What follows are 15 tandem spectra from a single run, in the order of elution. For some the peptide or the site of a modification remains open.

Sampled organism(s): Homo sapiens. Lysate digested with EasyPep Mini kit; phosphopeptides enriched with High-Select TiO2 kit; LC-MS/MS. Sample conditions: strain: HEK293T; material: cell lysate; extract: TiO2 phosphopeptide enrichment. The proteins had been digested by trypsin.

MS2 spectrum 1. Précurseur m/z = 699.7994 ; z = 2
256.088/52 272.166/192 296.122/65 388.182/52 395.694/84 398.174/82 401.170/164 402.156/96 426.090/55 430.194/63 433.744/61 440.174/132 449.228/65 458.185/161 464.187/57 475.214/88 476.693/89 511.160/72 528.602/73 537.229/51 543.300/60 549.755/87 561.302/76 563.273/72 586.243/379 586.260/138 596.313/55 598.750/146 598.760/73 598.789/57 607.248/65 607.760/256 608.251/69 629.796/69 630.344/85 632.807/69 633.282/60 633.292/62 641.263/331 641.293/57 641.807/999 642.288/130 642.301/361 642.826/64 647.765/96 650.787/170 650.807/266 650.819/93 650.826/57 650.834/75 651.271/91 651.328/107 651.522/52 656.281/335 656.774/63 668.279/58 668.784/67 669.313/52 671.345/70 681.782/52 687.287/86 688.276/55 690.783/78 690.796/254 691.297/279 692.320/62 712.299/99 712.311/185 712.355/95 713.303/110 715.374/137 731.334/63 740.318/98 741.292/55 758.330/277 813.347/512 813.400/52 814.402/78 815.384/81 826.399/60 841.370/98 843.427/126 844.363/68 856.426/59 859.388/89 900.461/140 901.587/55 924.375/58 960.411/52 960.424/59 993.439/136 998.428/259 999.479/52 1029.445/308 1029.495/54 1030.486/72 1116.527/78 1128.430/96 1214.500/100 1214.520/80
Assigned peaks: y5 (641.263); y6 +A (712.299); y7 +T (813.347); y9 +GQ (998.428); y11 +SE (1214.500); y11(2+) (607.760); y12(2+) +P (656.281); b5 (458.185); b6 +Q (586.243); b7 +T (687.287); b8 +A (758.330); b10 +TT (960.424); y7-H3PO4 (715.374); y7-H2O(2+) (398.174); y8-H3PO4 (843.427); y8-NH3 (924.375); y10-H3PO4 (1029.495); y11-H3PO4 (1116.527); y11-H2O(2+) (598.750); y12-NH3(2+) (647.765); b5-H2O (440.174); b8-H2O (740.318); b9-H2O (841.370); b11-H3PO4 (1029.445); a5 (430.194); parent-H3PO4(2+) (650.807); parent-H2O(2+) (690.796); parent-H2O(2+)+i (691.297)
First choice: SPSEGQTATTS[+79.9663]PR (0.95)

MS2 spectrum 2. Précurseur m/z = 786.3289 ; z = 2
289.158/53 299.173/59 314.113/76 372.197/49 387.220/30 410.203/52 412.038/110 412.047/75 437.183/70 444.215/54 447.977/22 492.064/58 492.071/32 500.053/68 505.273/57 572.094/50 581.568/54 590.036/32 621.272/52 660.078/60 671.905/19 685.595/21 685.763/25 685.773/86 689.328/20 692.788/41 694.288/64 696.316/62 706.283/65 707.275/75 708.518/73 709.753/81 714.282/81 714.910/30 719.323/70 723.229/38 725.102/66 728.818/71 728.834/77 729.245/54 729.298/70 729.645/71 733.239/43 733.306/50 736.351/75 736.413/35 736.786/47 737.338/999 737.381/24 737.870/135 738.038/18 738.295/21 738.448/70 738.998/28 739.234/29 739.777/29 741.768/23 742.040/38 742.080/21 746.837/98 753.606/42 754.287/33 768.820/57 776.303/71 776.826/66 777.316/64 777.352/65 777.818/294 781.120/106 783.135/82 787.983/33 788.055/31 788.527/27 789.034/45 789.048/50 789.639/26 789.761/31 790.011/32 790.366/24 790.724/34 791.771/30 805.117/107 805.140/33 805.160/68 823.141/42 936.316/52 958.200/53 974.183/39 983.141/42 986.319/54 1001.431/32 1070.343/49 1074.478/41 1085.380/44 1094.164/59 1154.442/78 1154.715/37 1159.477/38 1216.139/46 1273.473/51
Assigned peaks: y2 +NR (289.158); y5 +RDE (689.328); y10 (1273.473); y12(2+) +AL (729.298); b3 +NAL (299.173); b10 (1154.442); y8-H3PO4 (1001.431); parent-H3PO4(2+) (737.338); parent-H2O(2+) (777.316)
First choice: NALSSENS[+79.9663]RDENR (0.60) / NALS[+79.9663]SENSRDENR (0.15) / NALSS[+79.9663]ENSRDENR (0.15)

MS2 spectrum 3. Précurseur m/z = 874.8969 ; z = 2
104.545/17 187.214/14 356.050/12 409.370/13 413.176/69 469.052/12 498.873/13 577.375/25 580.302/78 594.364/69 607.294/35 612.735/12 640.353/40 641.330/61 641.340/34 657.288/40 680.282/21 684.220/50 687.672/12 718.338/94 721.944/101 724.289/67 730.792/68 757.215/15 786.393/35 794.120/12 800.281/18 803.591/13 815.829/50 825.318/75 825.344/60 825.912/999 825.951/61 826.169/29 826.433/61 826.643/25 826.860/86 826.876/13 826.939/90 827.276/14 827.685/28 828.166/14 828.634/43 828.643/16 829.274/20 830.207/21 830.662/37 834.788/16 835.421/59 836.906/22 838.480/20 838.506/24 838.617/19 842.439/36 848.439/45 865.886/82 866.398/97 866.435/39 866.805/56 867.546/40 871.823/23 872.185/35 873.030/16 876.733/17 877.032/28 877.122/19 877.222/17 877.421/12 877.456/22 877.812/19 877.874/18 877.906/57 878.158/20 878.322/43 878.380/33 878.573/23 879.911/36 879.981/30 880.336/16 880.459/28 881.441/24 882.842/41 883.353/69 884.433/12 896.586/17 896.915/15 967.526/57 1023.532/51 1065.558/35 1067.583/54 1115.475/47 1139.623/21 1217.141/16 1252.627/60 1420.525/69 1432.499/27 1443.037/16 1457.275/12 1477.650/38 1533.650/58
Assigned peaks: y8 (866.435); y10 +AK (1065.558); y14 (1533.650); b6 (684.220); b8 +AK (883.353); y14-H3PO4(2+) (718.338); b7-H3PO4 (657.288); b14-NH3(2+) (730.792); parent-H3PO4(2+) (825.912); parent-H2O(2+) (865.886)
First choice: SKS[+79.9663]DGEAKPEPSPSPR (0.85)

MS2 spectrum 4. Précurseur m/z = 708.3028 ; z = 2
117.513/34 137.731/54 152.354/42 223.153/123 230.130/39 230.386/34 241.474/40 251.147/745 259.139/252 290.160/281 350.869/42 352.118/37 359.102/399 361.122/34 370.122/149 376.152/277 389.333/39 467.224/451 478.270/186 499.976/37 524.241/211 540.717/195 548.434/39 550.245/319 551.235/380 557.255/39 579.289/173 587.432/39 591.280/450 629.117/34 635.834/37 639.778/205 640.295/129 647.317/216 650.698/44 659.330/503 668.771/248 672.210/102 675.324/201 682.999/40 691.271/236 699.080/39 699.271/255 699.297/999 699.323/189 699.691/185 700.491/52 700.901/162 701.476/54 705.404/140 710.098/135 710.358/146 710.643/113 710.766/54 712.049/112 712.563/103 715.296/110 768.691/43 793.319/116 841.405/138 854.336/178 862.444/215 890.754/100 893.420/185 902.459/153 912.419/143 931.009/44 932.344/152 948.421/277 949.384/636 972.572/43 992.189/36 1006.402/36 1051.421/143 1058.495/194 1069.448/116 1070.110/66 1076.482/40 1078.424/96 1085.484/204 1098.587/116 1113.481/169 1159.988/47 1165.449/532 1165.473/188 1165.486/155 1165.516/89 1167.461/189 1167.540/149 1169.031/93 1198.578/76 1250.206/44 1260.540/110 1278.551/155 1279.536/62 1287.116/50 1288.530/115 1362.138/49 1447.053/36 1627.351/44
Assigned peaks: y8 (949.384); y9 +E (1078.424); y10 +S (1165.449); y11 +L (1278.551); y11(2+) (639.778); b2 +HL (251.147); b4 +SE (467.224); b5 +G (524.241); y2-NH3 (259.139); y8-NH3 (932.344); y11-H2O (1260.540); a2 (223.153); parent-H2O(2+) (699.297)
First choice: HLSEGTNSY[+79.9663]ATR (0.90)

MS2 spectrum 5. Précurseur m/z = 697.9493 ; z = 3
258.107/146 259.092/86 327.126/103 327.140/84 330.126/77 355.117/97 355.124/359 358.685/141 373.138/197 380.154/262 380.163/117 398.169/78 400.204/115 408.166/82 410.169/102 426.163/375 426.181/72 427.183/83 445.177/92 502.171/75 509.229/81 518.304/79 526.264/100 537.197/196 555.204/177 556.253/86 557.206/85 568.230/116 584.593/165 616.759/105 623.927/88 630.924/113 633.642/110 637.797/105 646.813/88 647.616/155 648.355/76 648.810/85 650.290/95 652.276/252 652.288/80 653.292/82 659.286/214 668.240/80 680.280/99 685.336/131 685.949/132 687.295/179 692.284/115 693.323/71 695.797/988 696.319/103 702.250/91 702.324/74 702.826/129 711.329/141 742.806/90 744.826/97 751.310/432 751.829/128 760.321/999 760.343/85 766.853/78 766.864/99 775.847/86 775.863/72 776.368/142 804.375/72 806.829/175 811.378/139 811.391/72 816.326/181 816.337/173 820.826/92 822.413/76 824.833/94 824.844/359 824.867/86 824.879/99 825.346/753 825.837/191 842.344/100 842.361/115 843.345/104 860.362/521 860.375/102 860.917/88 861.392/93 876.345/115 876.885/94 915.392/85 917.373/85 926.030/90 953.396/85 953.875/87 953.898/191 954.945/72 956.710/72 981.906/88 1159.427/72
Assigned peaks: y4 (518.304); y7 +TS[+79.9663]E (915.392); y10(2+) +TDT (616.759); y11(2+) +A (652.276); y12(2+) +S (695.797); y13(2+) +E (760.321); y14(2+) +E (824.833); y15(2+) +A (860.362); y17(2+) +GE (953.396); y18(2+) +G (981.906); b4 (373.138); b7 +AEE (702.250); y6-H3PO4(2+) (358.685); y12-H3PO4(2+) (646.813); y12-NH3(2+) (687.295); y13-H3PO4(2+) (711.329); y13-H2O(2+) (751.310); y14-H3PO4(2+) (775.847); y14-NH3(2+) (816.326); y15-H3PO4(2+) (811.378); b4-H2O (355.124); b5-H2O (426.163); b6-H2O (555.204); b12-H2O (1159.427); parent-NH3(3+) (692.284); int(GEA) (258.107); int(EE) (259.092); y17(2+)+i (953.898)
First choice: EGGEAEESATDTTS[+79.9663]ETNKR (0.70) / EGGEAEESATDTT[+79.9663]SETNKR (0.15)

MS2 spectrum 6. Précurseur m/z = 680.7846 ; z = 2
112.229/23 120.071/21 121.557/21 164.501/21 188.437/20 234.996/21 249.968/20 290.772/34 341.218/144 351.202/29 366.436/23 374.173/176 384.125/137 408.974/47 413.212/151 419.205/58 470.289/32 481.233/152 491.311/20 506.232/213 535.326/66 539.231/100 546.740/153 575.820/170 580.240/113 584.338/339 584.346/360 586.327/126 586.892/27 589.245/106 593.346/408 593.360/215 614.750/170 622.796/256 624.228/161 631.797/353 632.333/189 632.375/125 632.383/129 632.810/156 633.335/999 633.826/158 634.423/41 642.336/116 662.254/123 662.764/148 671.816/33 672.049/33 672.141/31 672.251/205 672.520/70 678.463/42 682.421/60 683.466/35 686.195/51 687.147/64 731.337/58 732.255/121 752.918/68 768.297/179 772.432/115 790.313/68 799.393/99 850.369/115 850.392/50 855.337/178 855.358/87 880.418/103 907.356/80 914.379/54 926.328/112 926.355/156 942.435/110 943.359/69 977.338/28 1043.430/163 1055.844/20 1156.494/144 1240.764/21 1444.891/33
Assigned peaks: y7 (768.297); y8 +S (855.337); y10 +TS (1043.430); y11 +L (1156.494); b5 (506.232); parent-H3PO4(2+) (631.797)
First choice: GM[+15.9949]LTSSGGQS[+79.9663]PSR (0.60) / GM[+15.9949]LTSSGGQSPS[+79.9663]R (0.25)

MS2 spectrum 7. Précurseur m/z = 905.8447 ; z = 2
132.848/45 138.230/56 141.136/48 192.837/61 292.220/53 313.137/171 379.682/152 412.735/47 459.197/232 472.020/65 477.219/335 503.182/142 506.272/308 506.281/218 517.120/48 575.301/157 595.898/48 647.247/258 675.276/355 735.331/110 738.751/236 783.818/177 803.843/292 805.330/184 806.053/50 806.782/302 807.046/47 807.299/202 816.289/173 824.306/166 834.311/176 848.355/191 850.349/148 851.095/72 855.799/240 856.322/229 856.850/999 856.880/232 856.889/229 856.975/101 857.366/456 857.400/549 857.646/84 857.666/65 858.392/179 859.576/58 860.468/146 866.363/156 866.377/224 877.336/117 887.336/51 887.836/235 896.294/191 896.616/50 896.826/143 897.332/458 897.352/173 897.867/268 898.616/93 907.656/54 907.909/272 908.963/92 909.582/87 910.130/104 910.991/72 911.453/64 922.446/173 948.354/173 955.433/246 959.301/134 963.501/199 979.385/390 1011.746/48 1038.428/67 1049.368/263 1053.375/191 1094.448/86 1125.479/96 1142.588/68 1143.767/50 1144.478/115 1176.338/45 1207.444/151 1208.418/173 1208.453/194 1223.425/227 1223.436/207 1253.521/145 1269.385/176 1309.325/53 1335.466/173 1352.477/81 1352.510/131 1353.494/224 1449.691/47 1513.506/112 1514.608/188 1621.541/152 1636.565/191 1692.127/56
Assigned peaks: y4 (506.272); y8 (1049.368); y10 +SS (1223.436); y13(2+) +TC[+57.0215]Q (806.782); b6 (675.276); b14 (1636.565); y7-H3PO4 (850.349); y9-H3PO4 (1038.428); y11-H3PO4 (1253.521); y13-H3PO4 (1514.608); b11-H3PO4 (1207.444); parent-H3PO4(2+) (856.850); parent-H2O(2+) (896.826); parent-NH3(2+) (897.332); b11-H3PO4+i (1208.453)
First choice: TPTC[+57.0215]QSSTDC[+57.0215]S[+79.9663]PYAR (0.99)

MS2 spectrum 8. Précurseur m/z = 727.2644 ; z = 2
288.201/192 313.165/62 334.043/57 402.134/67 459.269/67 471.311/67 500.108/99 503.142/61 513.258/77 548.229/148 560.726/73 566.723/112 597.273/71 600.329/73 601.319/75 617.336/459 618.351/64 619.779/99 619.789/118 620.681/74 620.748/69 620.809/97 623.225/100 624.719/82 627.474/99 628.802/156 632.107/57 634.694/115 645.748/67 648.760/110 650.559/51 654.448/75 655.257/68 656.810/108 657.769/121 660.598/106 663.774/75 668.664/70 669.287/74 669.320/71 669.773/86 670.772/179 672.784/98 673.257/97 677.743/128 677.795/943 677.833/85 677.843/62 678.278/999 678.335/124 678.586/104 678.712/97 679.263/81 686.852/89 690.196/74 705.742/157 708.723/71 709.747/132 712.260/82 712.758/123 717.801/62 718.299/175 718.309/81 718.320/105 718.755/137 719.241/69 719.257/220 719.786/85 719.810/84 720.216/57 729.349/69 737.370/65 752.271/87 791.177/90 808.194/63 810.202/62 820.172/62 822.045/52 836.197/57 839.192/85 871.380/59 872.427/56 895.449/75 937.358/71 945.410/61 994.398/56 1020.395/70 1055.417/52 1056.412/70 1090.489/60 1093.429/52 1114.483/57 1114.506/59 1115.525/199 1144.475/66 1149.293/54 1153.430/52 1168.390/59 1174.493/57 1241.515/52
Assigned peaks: y4 (548.229); y6 +HW (871.380); b5 (720.216); y8-H3PO4 (1055.417); b7-H3PO4 (937.358); parent-H3PO4(2+) (678.278); parent-NH3(2+) (718.755); parent-NH3(2+)+i (719.257)
First choice: HYS[+79.9663]DHWEDER (0.75) / HY[+79.9663]SDHWEDER (0.15)

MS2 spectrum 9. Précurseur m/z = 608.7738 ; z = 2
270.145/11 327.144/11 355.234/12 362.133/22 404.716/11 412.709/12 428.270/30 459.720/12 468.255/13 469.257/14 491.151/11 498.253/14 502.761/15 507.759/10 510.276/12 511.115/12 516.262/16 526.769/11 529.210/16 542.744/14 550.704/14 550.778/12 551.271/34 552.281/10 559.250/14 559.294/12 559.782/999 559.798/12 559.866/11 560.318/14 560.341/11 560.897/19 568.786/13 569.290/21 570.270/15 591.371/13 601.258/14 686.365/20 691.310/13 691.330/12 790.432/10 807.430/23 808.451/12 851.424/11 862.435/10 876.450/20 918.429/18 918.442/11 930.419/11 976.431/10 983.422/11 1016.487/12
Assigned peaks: y3 +PRR (428.270); y5 +EE (686.365); y7-H3PO4 (918.442); y7-H3PO4(2+) (459.720); y8-H3PO4(2+) (516.262); b3-H3PO4 (270.145); parent-H3PO4(2+) (559.782)
First choice: SLS[+79.9663]YEEPRR (0.85)

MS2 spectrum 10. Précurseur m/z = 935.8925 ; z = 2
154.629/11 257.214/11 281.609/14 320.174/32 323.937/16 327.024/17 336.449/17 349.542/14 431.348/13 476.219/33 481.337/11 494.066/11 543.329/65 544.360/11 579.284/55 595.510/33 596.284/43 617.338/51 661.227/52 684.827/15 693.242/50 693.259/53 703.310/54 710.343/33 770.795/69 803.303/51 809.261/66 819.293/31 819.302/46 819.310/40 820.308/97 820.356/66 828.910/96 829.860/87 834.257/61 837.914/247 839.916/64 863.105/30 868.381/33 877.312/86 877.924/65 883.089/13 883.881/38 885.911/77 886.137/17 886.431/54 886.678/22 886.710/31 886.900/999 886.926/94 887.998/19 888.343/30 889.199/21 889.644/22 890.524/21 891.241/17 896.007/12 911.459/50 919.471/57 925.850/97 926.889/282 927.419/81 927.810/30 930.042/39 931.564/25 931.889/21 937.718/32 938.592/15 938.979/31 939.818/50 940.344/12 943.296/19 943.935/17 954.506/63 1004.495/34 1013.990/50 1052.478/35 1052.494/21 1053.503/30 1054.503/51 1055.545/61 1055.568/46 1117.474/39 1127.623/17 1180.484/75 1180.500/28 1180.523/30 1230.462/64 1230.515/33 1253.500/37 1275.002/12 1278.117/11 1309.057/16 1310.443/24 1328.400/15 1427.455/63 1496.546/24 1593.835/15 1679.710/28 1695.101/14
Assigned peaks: y5 (543.329); y8 +SAS[+79.9663] (868.381); y10 +PS (1052.478); b2 +RY (320.174); b5 +S[+79.9663]SS (661.227); b7 +GT (819.302); b14 (1496.546); y10-H3PO4 (954.506); y11-H3PO4 (1055.545); b4-H3PO4 (476.219); b12-H3PO4 (1230.462); b12-H2O (1310.443); parent-H3PO4(2+) (886.900); parent-H2O(2+) (926.889)
First choice: RYS[+79.9663]SSGTPSSAS[+79.9663]PALSR (0.20) / RYSS[+79.9663]SGTPSSAS[+79.9663]PALSR (0.15) / RYSSS[+79.9663]GTPSSAS[+79.9663]PALSR (0.10) / RYS[+79.9663]SSGTPSS[+79.9663]ASPALSR (0.10)

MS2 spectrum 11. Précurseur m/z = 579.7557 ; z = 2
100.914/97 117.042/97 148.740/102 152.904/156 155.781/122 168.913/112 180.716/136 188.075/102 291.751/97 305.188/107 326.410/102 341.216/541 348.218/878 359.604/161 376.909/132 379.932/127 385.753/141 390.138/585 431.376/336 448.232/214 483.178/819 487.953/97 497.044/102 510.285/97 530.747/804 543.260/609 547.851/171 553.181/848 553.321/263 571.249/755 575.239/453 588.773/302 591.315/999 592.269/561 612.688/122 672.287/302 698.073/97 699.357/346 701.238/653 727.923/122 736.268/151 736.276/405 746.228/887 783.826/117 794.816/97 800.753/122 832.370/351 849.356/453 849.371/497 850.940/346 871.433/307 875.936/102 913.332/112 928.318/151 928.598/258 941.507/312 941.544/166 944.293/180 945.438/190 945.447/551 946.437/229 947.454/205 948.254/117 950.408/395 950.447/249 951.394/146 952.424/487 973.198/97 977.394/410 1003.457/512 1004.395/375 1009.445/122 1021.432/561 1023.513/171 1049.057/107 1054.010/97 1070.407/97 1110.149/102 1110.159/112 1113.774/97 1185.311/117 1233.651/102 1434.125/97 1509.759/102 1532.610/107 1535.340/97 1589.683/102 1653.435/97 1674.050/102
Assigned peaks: y2 +Y[+79.9663]K (390.138); y5 +SVC[+57.0215] (736.276); y6 +L (849.356); y7 +T (950.408); y8 +A (1021.432); b6-H2O (591.315); parent-NH3(2+) (571.249)
First choice: HATLSVC[+57.0215]Y[+79.9663]K (0.99)

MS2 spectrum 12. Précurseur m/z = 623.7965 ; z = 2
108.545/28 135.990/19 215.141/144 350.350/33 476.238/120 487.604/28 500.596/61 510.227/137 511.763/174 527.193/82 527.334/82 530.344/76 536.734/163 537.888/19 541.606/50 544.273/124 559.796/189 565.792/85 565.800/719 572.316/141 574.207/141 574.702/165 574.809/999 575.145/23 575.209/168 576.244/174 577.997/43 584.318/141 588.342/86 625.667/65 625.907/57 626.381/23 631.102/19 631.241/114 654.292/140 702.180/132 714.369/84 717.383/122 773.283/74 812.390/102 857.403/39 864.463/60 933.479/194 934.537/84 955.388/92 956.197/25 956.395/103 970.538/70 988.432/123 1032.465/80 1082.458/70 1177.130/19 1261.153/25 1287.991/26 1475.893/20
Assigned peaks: y5 (588.342); y6 +E (717.383); b6 (773.283); b9(2+) +TVV (536.734); y8-H3PO4 (933.479); b8-H2O (955.388); b8-H2O+i (956.395)
First choice: KSS[+79.9663]FENTVVR (0.70) / KS[+79.9663]SFENTVVR (0.30)

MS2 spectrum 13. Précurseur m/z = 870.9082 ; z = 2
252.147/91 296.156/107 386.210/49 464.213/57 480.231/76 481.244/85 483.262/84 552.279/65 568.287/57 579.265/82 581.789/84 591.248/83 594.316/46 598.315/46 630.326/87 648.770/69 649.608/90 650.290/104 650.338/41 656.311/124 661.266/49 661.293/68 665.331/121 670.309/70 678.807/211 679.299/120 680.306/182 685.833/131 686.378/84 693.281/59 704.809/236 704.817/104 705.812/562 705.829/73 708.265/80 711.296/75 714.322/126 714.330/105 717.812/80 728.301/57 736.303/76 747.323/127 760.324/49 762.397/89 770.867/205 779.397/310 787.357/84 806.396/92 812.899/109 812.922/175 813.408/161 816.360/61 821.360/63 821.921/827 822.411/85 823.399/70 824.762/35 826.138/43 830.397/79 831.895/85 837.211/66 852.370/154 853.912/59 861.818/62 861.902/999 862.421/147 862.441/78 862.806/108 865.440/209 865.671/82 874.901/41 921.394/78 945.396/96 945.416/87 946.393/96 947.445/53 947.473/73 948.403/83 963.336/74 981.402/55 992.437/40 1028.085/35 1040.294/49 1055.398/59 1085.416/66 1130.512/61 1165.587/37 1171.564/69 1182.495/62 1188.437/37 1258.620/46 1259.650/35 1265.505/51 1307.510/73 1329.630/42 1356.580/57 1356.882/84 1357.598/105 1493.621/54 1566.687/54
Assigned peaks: y5 (594.316); y8 +S[+79.9663]PS (945.396); y12 (1356.580); y12(2+) (678.807); y13(2+) +A (714.322); y14(2+) +L (770.867); y15(2+) +A (806.396); b15 (1566.687); y4-NH3 (480.231); y12-H3PO4 (1258.620); y13-NH3(2+) (705.812); b3-H2O (296.156); b7-H2O (665.331); b8-NH3 (779.397); b9-H3PO4 (865.440); b9-H2O (945.416); b9-NH3 (946.393); parent-H3PO4(2+) (821.921); parent-H2O(2+) (861.902)
First choice: EALAPNSLS[+79.9663]PSPQGHR (0.85) / EALAPNSLSPS[+79.9663]PQGHR (0.10)

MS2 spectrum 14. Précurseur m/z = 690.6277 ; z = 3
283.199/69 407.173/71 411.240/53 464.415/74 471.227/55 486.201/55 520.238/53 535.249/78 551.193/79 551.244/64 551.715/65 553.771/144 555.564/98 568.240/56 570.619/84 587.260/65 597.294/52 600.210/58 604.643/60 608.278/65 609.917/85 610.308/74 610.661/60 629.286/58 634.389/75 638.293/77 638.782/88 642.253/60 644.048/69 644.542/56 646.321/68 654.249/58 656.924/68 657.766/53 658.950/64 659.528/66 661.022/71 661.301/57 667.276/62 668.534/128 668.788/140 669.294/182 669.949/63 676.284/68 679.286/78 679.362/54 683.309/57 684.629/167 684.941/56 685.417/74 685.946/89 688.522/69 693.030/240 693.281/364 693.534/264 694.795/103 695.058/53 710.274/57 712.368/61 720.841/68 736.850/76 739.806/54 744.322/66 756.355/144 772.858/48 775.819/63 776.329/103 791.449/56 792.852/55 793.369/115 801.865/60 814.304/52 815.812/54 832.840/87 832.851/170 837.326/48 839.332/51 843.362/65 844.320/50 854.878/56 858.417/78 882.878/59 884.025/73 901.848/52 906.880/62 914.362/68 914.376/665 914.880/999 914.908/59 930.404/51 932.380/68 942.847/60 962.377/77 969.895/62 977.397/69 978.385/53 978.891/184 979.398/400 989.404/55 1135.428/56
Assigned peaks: y6 (756.355); y9(2+) +HNV (553.771); y10(2+) +S (597.294); y12(2+) +Y[+79.9663]N (775.819); y13(2+) +N (832.840); y13(3+) (555.564); y14(2+) +Y (914.376); y14(3+) (609.917); y15(2+) +E (978.891); b4 (520.238); b10(2+) (657.766); b15(2+) (962.377); y15-H2O(2+) (969.895); parent-CH4SO(3+) (669.294); parent-H2O(3+) (684.629); parent-NH3(3+) (684.941); y14(2+)+i (914.880); y15(2+)+i (979.398)
First choice: LEYNY[+79.9663]NSHNVYIM[+15.9949]ADK (0.95)

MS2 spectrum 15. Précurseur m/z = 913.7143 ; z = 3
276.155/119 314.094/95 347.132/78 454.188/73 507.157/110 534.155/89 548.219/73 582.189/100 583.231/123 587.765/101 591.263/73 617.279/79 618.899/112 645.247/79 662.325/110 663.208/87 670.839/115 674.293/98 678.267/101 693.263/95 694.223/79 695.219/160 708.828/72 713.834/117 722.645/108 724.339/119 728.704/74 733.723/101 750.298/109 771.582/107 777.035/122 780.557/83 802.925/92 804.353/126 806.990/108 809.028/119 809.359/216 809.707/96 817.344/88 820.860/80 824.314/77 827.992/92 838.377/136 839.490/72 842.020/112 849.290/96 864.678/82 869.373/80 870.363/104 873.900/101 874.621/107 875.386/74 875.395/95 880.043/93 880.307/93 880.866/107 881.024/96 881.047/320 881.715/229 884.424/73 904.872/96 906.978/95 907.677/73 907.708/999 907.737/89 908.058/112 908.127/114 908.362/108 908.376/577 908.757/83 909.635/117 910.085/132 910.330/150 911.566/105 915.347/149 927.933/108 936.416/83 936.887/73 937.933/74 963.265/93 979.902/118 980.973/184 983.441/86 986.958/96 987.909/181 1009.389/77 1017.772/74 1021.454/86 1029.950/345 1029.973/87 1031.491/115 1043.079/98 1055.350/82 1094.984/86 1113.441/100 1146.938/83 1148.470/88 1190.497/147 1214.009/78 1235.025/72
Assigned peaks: y2 +EK (276.155); y13(2+) (838.377); y14(2+) +A (873.900); y15(2+) +Q (937.933); y17(2+) +PS (1029.973); b16(2+) (870.363); y17-H3PO4(2+) (980.973); y17-NH3(2+) (1021.454); b5-H3PO4 (454.188); b5-H2O (534.155); b6-H3PO4 (583.231); b6-H2O (663.208); b17-H3PO4(2+) (904.872); parent-H3PO4(3+) (881.047); parent-H2O(3+) (907.708); parent-NH3(3+) (908.058)
First choice: ESS[+79.9663]PAEPSQAGAYDRLS[+79.9663]PHHWEK (0.60) / ES[+79.9663]SPAEPSQAGAYDRLS[+79.9663]PHHWEK (0.20) / ESS[+79.9663]PAEPSQAGAY[+79.9663]DRLSPHHWEK (0.10)